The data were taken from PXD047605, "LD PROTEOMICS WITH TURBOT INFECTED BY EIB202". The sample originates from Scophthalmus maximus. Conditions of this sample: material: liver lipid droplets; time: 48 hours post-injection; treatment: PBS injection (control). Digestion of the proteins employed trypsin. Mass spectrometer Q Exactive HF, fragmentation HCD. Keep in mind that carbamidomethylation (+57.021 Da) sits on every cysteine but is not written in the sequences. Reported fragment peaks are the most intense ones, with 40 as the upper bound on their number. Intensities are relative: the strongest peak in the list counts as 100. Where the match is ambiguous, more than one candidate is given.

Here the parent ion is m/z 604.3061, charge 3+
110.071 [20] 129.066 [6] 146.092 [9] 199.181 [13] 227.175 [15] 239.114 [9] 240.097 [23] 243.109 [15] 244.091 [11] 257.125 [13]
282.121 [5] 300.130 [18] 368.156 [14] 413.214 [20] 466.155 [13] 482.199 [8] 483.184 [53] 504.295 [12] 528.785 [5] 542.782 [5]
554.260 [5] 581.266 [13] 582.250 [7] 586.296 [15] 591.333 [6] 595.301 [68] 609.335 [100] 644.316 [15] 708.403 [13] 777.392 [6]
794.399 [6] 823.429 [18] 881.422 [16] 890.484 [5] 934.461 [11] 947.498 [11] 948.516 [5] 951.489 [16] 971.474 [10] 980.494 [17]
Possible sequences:
* FRPDQPVTSETSGYVK [60%]
* anything else [40%]
Measured neutral mass: 1809.896 Da
Marked peaks:
m/z 644.316: b5
m/z 823.429: y15-H2O²⁺
m/z 971.474: y9
Further peaks fit a co-eluting peptide: QQQDVPVLGHS, charge 2, m/z 604.30; its peaks: y2 243.109, b2 257.125, y3 300.130, y4 413.214, y6 609.335, y7 708.403, y9 951.489